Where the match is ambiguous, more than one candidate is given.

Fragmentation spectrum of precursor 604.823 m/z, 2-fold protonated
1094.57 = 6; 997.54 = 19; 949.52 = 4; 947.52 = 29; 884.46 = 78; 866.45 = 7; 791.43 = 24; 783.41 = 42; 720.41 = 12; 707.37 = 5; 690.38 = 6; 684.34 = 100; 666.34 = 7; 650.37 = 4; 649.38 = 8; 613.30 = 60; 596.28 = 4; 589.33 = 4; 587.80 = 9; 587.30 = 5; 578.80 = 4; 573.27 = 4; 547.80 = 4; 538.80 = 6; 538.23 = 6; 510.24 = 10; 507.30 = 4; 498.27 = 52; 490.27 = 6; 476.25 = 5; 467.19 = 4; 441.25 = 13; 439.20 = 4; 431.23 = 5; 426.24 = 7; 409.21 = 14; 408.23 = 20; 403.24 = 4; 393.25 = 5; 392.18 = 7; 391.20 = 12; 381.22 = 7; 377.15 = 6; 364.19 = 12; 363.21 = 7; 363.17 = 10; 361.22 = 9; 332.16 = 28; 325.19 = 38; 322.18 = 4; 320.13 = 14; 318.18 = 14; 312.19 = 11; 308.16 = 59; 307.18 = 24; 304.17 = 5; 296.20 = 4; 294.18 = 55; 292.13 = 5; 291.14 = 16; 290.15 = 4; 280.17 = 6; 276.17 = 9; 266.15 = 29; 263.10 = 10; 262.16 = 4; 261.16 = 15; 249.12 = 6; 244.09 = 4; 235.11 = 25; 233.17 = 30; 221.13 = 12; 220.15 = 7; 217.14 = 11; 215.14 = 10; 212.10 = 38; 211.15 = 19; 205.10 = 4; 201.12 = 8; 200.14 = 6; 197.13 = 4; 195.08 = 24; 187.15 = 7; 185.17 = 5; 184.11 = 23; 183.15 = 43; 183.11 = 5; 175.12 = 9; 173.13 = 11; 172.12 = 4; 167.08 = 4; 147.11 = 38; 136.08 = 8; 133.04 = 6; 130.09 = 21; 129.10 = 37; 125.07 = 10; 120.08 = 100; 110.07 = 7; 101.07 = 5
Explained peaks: 120.08 [imm. F] | 129.10 [y1-H2O] | 130.09 [y1-NH3] | 147.11 [y1] | 173.13 [TV-CO internal] | 183.11 [TV-H2O internal] | 183.15 [PL-CO internal] | 184.11 [a2] | 187.15 [LT-CO internal] | 195.08 [b2-NH3] | 197.13 [LT-H2O internal] | 201.12 [TV internal] | 205.10 [GF internal] | 211.15 [PL internal] | 212.10 [b2] | 215.14 [LT internal] | 244.09 [AN[Deamidated]G internal] | 276.17 [y2-H2O] | 294.18 [y2] | 307.18 [b3-H2O] | 308.16 [b3-NH3] | 312.19 [PLT internal] | 320.13 [N[Deamidated]GF internal] | 325.19 [b3] | 408.23 [b4-H2O] | 409.21 [b4-NH3] | 426.24 [b4] | 441.25 [y3] | 467.19 [N[Deamidated]GFF internal] | 490.27 [y9-H2O(2+)] | 498.27 [y4] | 507.30 [b5-H2O] | 538.80 [y10-H2O(2+)] | 547.80 [y10(2+)] | 613.30 [y5] | 684.34 [y6] | 783.41 [y7] | 866.45 [y8-H2O] | 884.46 [y8] | 997.54 [y9]
Plausible peptides:
1) NPLTVAN[Deamidated]GFFK (99%)
Modifications: deamidation on N7 | Calculated monoisotopic mass: 1207.6237 Da | Explained intensity: 66% | Protein match: Small ribosomal subunit protein uS5m (CAALFM_C110470WA, A0A1D8PEV9) | Position in protein: 297-307 | Species: Candida albicans | Residues whose order the peaks leave open: none

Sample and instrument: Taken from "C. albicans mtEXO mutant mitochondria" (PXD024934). Sample from Candida albicans. The sample: material: isolated mitochondria; extract: FASP trypsin digest. Digest: trypsin. MS instrument: LTQ Orbitrap Elite | fragmentation: HCD.